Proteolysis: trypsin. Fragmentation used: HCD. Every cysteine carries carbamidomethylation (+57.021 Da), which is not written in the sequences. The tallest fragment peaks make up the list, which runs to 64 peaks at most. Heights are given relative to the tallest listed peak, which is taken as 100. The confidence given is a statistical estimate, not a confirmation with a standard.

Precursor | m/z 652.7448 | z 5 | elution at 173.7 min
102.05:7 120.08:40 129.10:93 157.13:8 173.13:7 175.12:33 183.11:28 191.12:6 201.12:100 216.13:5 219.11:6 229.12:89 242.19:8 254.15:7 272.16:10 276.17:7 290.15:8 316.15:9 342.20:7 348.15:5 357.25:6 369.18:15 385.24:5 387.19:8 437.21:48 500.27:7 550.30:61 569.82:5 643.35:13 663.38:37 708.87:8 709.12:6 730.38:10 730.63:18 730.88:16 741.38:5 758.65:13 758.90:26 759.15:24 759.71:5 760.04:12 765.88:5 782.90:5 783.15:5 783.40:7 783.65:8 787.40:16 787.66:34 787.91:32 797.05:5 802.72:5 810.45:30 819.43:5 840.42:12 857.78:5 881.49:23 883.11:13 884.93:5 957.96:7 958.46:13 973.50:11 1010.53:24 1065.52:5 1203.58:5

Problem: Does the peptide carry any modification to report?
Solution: No, nothing to report.

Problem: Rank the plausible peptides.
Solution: IDLSAIKIEFSKEQQDEFKEAFLLFDR (confidence 99%)

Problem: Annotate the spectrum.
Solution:
a2 201.12
b2 229.12
y4 550.30
y3 437.21
imm F 120.08
y5 663.38
y1 175.12
y6 810.45
y8 1010.53
y7 881.49
y10 2+ 643.35
y21 3+ 883.11
y15 2+ 13C 958.46
y18 3+ 13C 760.04
y20 3+ 840.42
y24 3+ 973.50
internal LSA 272.16
internal DLS 316.15
y2 290.15
internal DLSA 387.19
internal IK 242.19
internal LSA-H2O 254.15
imm E 102.05
internal FK 276.17
y15 2+ 957.96
b3 342.20
b5 500.27
y3 2+ 219.11
y9 2+ 569.82
internal LSAI 385.24
y14-NH3 2+ 884.93
y17 2+ 1065.52
y19 3+ 802.72
y19 2+ 1203.58
internal EAF 348.15
y18 3+ 759.71
internal SK 216.13

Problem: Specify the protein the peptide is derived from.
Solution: Myosin light chain 1/3, skeletal muscle isoform (MYL1, P05976), residues 38 to 64.